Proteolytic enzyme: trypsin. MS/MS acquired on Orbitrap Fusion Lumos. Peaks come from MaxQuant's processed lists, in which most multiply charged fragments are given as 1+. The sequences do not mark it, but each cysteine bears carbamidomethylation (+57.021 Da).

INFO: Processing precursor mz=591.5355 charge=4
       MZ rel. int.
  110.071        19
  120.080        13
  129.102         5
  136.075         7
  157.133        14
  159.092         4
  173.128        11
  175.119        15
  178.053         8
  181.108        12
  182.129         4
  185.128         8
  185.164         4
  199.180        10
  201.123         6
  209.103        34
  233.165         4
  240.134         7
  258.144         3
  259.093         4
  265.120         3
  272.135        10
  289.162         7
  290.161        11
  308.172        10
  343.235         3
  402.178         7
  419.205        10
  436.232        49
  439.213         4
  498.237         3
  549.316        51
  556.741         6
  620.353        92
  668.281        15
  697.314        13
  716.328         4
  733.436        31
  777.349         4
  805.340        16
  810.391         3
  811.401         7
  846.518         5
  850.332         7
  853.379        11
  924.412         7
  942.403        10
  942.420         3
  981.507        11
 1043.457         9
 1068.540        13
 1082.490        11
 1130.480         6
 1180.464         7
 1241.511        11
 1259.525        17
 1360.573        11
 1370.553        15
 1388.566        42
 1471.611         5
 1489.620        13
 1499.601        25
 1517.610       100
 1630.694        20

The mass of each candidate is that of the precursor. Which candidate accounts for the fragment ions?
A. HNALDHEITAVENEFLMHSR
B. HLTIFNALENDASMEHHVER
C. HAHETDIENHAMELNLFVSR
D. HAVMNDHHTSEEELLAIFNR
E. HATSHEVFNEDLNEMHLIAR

D = HAVMNDHHTSEEELLAIFNR. Matched b and y ions: 2 for A, 1 for B, 2 for C, 19 for D and 2 for E.

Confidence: 0.99
Assignments:
- 175.119: y1
- 289.162: y2
- 436.232: y3
- 549.316: y4
- 620.353: y5
- 733.436: y6
- 846.518: y7
- 209.103: b2
- 308.172: b3
- 439.213: b4
- 668.281: b6
- 805.340: b7
- 942.403: b8
- 1043.457: b9
- 1130.480: b10
- 1259.525: b11
- 1388.566: b12
- 1517.610: b13
- 1630.694: b14
- 272.135: y2-17
- 419.205: y3-17
- 290.161: b3-18
- 556.741: b10-18^2+
- 1241.511: b11-18
- 1370.553: b12-18
- 1499.601: b13-18
- 181.108: a2
- 777.349: a7
- 1360.573: a12
- 1489.620: a13
- 157.133: internal-LA-28
- 185.128: internal-LA
- 259.093: internal-EE
- 110.071: immonium H
- 120.080: immonium F